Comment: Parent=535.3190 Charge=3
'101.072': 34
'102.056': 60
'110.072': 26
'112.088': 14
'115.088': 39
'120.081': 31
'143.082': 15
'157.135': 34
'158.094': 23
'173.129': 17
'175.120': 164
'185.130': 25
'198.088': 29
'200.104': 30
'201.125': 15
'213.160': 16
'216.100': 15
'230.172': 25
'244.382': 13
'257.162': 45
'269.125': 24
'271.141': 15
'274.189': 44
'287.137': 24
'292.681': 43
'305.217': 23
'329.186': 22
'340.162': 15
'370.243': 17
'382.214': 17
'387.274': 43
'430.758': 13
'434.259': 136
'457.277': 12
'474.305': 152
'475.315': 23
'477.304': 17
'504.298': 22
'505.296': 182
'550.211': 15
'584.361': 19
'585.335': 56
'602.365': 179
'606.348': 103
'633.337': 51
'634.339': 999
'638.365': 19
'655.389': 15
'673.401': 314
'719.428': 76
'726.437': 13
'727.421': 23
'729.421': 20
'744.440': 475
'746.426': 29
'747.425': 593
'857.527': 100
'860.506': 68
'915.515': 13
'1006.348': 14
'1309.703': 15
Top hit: [TMTpro]-EAELLAAQSLVR
Certainty: secure, 99%
Mods: a TMTpro tag on the N-terminus
Chemical formula: C64[13C]7H123N17[15N]2O22
Calculated mass: 1602.9266 Da
Precursor error: +5.4 ppm
Matched intensity: 91%
Backbone bonds with an ion: 11 of 11
Organism: Mus musculus
Order not shown by the fragments: none
Peaks accounted for: 101.072: Imm-Q | 102.056: Imm-E | 112.088: Imm-R-NH3 | 115.088: int. AA-CO | 143.082: int. AA | 157.135: int. LA-CO | 158.094: y1-NH3 | 173.129: int. SL-CO | 175.120: y1 | 185.130: int. LA | 198.088: int. QS-H2O | 200.104: int. AQ | 201.125: int. SL | 213.160: int. LV | 216.100: int. QS | 257.162: y2-NH3 | 269.125: int. AQS-H2O | 271.141: int. AAQ | 274.189: y2 | 287.137: int. AQS | 292.681: y5-H2O 2+ | 305.217: intact tag | 329.186: int. QSL | 370.243: y3-NH3 | 387.274: y3 | 434.259: b1 | 457.277: y4-NH3 | 474.305: y4 | 477.304: a2 | 505.296: b2 | 585.335: y5-NH3 | 602.365: y5 | 606.348: a3 | 634.339: b3 | 655.389: y6-H2O | 673.401: y6 | 719.428: a4 | 744.440: y7 | 747.425: b4 | 857.527: y8 | 860.506: b5

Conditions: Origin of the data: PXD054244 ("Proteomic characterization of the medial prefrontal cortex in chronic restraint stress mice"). The sample under study is from Mus musculus. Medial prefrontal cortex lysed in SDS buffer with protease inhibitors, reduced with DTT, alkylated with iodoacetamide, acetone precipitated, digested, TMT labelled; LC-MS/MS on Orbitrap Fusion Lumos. Experimental condition: material: medial prefrontal cortex. Protease used: trypsin. These spectra were measured on Orbitrap Fusion Lumos.